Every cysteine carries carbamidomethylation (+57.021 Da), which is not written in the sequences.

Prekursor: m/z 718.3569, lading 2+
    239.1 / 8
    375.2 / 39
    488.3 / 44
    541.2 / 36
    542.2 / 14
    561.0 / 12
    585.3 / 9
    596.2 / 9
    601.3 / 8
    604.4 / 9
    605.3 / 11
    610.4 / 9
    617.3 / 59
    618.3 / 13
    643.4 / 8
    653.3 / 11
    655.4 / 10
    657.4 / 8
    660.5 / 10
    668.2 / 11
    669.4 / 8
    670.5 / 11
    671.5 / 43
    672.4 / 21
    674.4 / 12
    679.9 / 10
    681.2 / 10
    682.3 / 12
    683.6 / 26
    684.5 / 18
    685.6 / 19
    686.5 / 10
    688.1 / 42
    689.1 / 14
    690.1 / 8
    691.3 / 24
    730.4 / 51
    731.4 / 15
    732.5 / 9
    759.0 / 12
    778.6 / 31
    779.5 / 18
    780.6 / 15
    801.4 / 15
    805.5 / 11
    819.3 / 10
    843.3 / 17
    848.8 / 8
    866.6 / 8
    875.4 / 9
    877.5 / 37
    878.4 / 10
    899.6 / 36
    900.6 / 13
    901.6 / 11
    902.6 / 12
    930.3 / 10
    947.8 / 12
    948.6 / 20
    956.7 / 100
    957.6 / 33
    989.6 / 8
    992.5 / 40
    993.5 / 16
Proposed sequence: EDAQDFLELSLR - confident, 99%
Formula: C62H98N16O23
Error: +0.1 ppm
Neutral mass: 1434.699 Da
Peak assignments: 375.2 -> y3+ | 488.3 -> y4+ | 541.2 -> b5-H2O+ | 617.3 -> y5+ | 618.3 -> y5+ isotope | 730.4 -> y6+ | 731.4 -> y6+ isotope | 801.4 -> b7-H2O+ | 819.3 -> b7+ | 877.5 -> y7+ | 878.4 -> y7+ isotope | 930.3 -> b8-H2O+ | 992.5 -> y8+ | 993.5 -> y8+ isotope

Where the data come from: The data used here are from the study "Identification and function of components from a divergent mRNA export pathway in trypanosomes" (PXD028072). The analysed material came from Trypanosoma cruzi Dm28c. The study looks for protein interactors of the mRNA export factors TcSub2 and TceIF4AIII in Trypanosoma cruzi, to find new parts of the trypanosome mRNA maturation and export machinery. Each bait purification is paired with a wild-type control purification. Sample conditions: strain: Dm28c; genotype: wild type. Digestion enzyme: trypsin. Analysis was carried out on LTQ Orbitrap XL ETD. Fragments were measured at unit resolution, so match them within 0.5 m/z.